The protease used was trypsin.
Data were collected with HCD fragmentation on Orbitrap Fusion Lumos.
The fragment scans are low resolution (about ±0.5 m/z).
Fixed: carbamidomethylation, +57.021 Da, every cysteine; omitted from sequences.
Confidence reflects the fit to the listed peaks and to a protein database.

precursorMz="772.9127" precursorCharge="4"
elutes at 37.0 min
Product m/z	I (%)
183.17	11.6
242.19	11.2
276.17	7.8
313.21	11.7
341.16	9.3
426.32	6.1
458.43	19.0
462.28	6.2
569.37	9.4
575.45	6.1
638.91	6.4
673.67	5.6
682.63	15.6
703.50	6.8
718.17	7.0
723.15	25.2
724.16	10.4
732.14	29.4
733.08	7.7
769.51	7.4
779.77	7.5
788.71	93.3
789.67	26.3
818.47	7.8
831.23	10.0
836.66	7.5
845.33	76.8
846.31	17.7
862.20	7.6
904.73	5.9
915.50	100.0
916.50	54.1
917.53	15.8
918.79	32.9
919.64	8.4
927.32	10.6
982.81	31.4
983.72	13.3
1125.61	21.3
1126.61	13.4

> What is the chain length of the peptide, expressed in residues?
It contains 27 residues.

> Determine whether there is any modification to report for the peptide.
Modifications to report: none.

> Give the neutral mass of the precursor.
It is 3087.622 Da, since (m/z − 1.00728) × 4 gives that value.

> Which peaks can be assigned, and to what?
mz,ion
276.17,y2
462.28,y4
575.45,y5
703.50,y6
818.47,y7
915.50,y8
458.43,y8^2+
1125.61,y10
769.51,y20^3+
242.19,b2
313.21,b3
426.32,b4
638.91,b11^2+
732.14,b13^2+
788.71,b14^2+
845.33,b15^2+
918.79,b16^2+
982.81,b17^2+
723.15,b13-H2O^2+
682.63,b12^2+ or y18-H2O^3+
916.50,y8 isotope
1126.61,y10 isotope

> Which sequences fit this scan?
- LQAINEDKNIHSVLIFQPLPDQIDAEK 0.99

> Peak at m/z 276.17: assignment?
m/z 276.17 is labelled y2, which refers to the last 2 residues (EK), charge 1+.

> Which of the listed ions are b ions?
b2, b3, b4, b11, b13, b14, b15, b16 and b17.

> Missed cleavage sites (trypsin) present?
missed=1; after K8.